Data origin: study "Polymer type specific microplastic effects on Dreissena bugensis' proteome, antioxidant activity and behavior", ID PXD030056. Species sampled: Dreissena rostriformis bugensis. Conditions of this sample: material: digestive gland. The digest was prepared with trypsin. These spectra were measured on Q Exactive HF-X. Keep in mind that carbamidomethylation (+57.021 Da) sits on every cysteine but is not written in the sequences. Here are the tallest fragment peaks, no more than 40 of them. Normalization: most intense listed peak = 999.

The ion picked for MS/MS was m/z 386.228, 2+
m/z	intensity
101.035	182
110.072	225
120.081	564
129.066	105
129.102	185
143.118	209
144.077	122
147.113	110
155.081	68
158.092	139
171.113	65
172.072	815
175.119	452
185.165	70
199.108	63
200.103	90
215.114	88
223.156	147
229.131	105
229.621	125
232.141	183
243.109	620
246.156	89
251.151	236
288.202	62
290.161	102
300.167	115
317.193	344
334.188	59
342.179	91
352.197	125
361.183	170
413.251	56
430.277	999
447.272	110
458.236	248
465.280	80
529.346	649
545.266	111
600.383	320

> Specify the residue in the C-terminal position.
Arginine (R)

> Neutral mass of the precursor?
770.441 Da, from (m/z − 1.00728) × 2.

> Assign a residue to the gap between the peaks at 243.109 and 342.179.
Gap of 99.070 observed, consistent with residue mass 99.068 for valine (V).

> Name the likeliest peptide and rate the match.
(carb)-GAAVIAAR
How sure: high

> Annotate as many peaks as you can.
101.04: b1, 143.12: internal-AV-CO, 144.08: a2, 158.09: y1-NH3, 171.11: internal-AV, 172.07: b2, 175.12: y1, 215.11: a3, 229.13: y2-NH3, 243.11: b3, 246.16: y2, 300.17: y3-NH3, 317.19: y3, 342.18: b4, 413.25: y4-NH3, 430.28: y4, 529.35: y5, 600.38: y6

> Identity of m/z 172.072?
The ion at m/z 172.072 is b2, corresponding to the first 2 residues (GA), charge 1+.

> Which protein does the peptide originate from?
Malate dehydrogenase (DPMN_087877, A0A9D4QVX1, Dreissena polymorpha), residues 231 to 238 (shared; other genes: 1).

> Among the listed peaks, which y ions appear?
y1, y2, y3, y4, y5 and y6.

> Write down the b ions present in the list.
b1, b2, b3 and b4.